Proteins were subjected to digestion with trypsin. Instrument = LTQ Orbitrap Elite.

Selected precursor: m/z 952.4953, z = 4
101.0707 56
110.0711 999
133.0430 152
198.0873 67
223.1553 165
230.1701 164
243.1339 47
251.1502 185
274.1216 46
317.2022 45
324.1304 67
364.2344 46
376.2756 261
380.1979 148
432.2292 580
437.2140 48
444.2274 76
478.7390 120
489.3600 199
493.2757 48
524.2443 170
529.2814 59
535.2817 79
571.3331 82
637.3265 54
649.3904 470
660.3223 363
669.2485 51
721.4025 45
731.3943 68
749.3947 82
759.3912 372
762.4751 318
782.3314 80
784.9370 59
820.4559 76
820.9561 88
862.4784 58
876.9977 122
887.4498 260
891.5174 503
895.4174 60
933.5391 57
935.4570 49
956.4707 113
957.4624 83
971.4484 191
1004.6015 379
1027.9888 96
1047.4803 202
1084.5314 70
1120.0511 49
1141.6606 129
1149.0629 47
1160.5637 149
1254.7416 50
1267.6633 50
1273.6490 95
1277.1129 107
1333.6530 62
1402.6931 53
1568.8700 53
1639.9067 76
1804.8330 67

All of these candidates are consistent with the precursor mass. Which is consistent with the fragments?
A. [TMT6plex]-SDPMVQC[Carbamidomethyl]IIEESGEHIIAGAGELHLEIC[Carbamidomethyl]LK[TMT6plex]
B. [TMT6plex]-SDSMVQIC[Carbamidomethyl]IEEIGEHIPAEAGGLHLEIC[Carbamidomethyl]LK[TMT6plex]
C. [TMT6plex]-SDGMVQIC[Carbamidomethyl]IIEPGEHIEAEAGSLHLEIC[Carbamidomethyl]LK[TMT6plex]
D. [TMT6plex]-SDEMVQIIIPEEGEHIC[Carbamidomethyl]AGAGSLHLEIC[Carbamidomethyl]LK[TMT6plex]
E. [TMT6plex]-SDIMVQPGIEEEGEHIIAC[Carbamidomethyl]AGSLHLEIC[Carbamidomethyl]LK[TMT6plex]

A
Number of matched b and y ions: 33 for A, 19 for B, 13 for C, 13 for D and 13 for E.

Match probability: 0.99
Explained peaks:
m/z 376.28: y_1
m/z 489.36: y_2
m/z 649.39: y_3
m/z 762.48: y_4
m/z 891.52: y_5
m/z 1004.60: y_6
m/z 1141.66: y_7
m/z 571.33: y_7^2
m/z 1254.74: y_8
m/z 1568.87: y_12
m/z 784.94: y_12^2
m/z 1639.91: y_13
m/z 820.46: y_13^2
m/z 877.00: y_14^2
m/z 933.54: y_15^2
m/z 1267.66: y_21^2
m/z 317.20: b_1
m/z 432.23: b_2
m/z 529.28: b_3
m/z 660.32: b_4
m/z 759.39: b_5
m/z 887.45: b_6
m/z 1047.48: b_7
m/z 1160.56: b_8
m/z 1273.65: b_9
m/z 1402.69: b_10
m/z 1804.83: b_14
m/z 971.45: b_15^2
m/z 1027.99: b_16^2
m/z 1084.53: b_17^2
m/z 1120.05: b_18^2
m/z 1277.11: b_22^2
m/z 1333.65: b_23^2
m/z 731.39: a_5
m/z 223.16: internal-HI-CO
m/z 243.13: internal-IE
m/z 251.15: internal-HI
m/z 274.12: internal-C[Carbamidomethyl]I
m/z 324.13: internal-GEH
m/z 364.23: internal-HII
m/z 437.21: internal-GEHI
m/z 493.28: internal-EHII
m/z 101.07: imm(Q)
m/z 110.07: imm(H)
m/z 133.04: imm(C(cam))
m/z 230.17: whole tag
m/z 820.96: y_13^2 isotope